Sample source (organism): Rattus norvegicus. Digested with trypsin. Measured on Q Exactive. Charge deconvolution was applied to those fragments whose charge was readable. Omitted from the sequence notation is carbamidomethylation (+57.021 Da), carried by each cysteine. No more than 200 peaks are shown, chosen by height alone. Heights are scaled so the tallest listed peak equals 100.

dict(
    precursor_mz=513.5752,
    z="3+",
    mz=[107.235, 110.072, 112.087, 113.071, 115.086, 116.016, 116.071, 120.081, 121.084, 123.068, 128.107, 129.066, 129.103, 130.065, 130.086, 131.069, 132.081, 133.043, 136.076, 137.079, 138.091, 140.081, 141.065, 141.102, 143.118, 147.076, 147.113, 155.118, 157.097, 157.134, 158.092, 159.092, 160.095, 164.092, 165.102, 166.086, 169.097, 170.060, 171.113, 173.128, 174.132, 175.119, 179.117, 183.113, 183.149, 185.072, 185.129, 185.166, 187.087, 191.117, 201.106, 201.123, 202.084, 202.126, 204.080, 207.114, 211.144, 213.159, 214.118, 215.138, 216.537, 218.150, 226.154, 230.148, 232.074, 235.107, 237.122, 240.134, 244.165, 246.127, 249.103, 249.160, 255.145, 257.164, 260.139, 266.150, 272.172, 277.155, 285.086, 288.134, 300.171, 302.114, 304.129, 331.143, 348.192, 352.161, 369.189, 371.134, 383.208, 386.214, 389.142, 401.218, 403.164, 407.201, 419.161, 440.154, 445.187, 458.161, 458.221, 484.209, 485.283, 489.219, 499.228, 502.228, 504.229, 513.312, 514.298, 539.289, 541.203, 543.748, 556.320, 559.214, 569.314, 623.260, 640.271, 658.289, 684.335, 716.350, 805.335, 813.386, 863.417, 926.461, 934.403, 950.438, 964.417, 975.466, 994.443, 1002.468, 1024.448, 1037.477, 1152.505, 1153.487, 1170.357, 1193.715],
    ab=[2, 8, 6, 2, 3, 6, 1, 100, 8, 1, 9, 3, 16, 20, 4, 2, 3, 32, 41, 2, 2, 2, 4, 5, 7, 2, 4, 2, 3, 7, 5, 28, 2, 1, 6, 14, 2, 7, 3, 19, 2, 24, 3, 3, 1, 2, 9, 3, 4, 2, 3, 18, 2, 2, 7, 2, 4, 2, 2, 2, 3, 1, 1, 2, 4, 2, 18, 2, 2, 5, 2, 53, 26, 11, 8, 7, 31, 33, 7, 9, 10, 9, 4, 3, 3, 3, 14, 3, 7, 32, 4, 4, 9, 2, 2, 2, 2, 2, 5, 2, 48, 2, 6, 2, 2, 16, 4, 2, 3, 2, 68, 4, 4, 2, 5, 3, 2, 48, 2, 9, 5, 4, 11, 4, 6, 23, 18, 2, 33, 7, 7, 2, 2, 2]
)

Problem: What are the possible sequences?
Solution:
1. VTWDSSFCAVNPR	very high

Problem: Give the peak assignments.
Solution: immonium R-17 (112.087) | immonium F (120.081) | immonium F isotope (121.084) | immonium C(cam) (133.043) | int. AV-28 (143.118) | y(1)-17 (158.092) | immonium W (159.092) | immonium W isotope (160.095) | int. AV (171.113) | a(2) (173.128) | a(2) isotope (174.132) | y(1) (175.119) | b(2)-18 (183.113) | b(2) (201.123) | b(2) isotope (202.126) | int. CA-28 (204.080) | int. SF-28 (207.114) | int. VN (214.118) | int. CA (232.074) | int. SF (235.107) | y(2)-17 (255.145) | int. TW-28 (260.139) | y(2) (272.172) | int. TW (288.134) | int. WD (302.114) | int. CAV (331.143) | b(3)-18 (369.189) | int. WDS-18 (371.134) | y(3) (386.214) | int. WDS (389.142) | int. TWD (403.164) | int. CAVN (445.187) | y(4) (485.283) | b(4) (502.228) | y(5)-17 (539.289) | y(5) (556.320) | b(6)-18 (658.289) | y(6) (716.350) | y(7) (863.417) | y(8) (950.438) | y(9) (1037.477) | y(10) (1152.505) | b(10) (1153.487)

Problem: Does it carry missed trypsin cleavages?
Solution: No.

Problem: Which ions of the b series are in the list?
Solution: b2, b4 and b10.

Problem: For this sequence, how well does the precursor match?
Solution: Against the calculated m/z of 513.5734, the error is +3.5 ppm.